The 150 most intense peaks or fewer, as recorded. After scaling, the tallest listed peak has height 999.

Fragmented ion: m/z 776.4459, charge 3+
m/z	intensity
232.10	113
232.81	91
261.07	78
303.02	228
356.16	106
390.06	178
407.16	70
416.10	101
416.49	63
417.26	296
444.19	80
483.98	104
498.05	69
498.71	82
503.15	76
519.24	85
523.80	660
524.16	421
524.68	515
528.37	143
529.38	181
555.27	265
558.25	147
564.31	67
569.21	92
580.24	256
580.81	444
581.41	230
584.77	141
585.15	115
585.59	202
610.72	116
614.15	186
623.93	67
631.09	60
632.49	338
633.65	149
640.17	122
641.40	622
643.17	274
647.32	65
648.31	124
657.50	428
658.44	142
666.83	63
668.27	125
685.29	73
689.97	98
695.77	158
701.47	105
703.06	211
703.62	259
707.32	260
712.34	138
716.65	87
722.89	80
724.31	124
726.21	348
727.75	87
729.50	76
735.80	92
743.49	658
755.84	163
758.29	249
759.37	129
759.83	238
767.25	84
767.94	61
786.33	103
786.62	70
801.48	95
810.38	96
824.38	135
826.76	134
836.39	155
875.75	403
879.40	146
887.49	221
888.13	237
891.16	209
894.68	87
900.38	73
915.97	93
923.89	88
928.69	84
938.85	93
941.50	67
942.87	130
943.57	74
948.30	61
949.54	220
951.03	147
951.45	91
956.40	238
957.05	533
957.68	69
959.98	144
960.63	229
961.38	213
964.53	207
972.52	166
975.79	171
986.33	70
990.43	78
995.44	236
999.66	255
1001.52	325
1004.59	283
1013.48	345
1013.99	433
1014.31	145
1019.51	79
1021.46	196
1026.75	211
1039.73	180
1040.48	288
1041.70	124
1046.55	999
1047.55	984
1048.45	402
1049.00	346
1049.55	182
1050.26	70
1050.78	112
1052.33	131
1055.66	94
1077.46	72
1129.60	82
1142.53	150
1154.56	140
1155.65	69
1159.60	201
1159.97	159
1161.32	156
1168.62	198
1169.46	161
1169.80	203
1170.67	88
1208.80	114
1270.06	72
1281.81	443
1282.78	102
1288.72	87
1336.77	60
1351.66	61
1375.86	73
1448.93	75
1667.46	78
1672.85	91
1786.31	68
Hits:
- KVLLTLEELELPYEQILAGR [99%]
Modifications: none | Molecular formula: C107H179N25O32 | Calculated mass: 2326.3148 Da | Error: +0.5 ppm | Bond coverage: 13 of 19 | From protein: Glutathione S-transferase GstB (gstB, P0ACA7) | Protein positions: 15-34 | Protein's organism: Escherichia coli | Neutral mass: 2326.316 Da
Matched peaks: y2 (232.10); y3 (303.02); y4 (416.10); y9++ (523.80); y5 (529.38); b5 (555.27); y10++ (580.81); b10++ (584.77); b11-H2O++ (632.49); b11++ (641.40); y6 (657.50); y6 iso1 (658.44); b12++ (689.97); y12++ (701.47); y7 (786.33); b15-H2O++ (891.16); b15++ (900.38); y8 (949.54); b17++ (1013.48); b9 or b18-H2O++ (1039.73); y9 (1046.55); b18++ (1049.00); b19++ (1077.46); y10 (1159.60); b10 (1168.62); b10 iso1 (1169.46); b11 (1281.81); b11 iso1 (1282.78); y11 (1288.72)

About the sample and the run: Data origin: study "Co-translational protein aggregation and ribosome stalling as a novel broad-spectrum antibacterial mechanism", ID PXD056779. The sample is from Escherichia coli. Recorded for this sample: material: cells. Digested with trypsin. Instrument used: LTQ Orbitrap Elite. Low-resolution MS/MS; allow 0.5 m/z on fragment masses.